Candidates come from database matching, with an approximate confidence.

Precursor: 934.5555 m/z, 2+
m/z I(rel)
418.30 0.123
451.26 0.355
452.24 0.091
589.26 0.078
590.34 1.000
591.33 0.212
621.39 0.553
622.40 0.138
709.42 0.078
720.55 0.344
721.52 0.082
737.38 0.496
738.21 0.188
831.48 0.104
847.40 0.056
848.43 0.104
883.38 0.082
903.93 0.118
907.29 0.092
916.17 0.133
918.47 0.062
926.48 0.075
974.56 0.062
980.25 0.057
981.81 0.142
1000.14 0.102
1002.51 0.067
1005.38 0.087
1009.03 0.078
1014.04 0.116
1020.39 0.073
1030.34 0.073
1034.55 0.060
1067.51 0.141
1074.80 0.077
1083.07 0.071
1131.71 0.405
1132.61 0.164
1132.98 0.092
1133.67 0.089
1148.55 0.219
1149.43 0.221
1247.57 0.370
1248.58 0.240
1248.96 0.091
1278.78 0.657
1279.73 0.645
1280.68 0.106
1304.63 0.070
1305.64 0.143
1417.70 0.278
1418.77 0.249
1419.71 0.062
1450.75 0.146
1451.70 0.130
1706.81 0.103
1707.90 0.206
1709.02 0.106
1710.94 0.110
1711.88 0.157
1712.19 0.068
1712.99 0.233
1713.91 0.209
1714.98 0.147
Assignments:
ion	m/z
b1	418.30
y1	451.26
y1 isotope	452.24
b3	590.34
b3 isotope	591.33
y3	621.39
y3 isotope	622.40
a4	709.42
y4	720.55
y4 isotope	721.52
b4	737.38
b4 isotope	738.21
y5-NH3	831.48
y5	848.43
b6-H2O	1002.51
b6	1020.39
y6	1034.55
y7	1131.71
y7 isotope	1132.61
b7	1148.55
b8	1247.57
b8 isotope	1248.58
y8	1278.78
y8 isotope	1279.73
b9	1304.63
b10	1417.70
b10 isotope	1418.77
y10	1450.75
y10 isotope	1451.70
Top candidate: [+304.2071]-LGDFPWQVGIK[+304.2071]
P(correct): 99%
Other candidates: nothing close
Modified residues: a TMTpro tag on the N-terminus and a TMTpro tag on K11
Theoretical neutral mass: 1867.0853 Da
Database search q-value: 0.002

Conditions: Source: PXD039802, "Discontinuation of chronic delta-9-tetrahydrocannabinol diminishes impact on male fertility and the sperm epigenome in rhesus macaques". In terms of species, the sample is from Macaca mulatta. Conditions of this sample: run type: fraction series; material: seminal fluid; mixed conditions: pre-THC, moderate THC, heavy THC and post-discontinuation samples plus pooled reference. Cleaved with trypsin. Spectra from Orbitrap Fusion. Expect fragment mass errors of up to 0.5 m/z.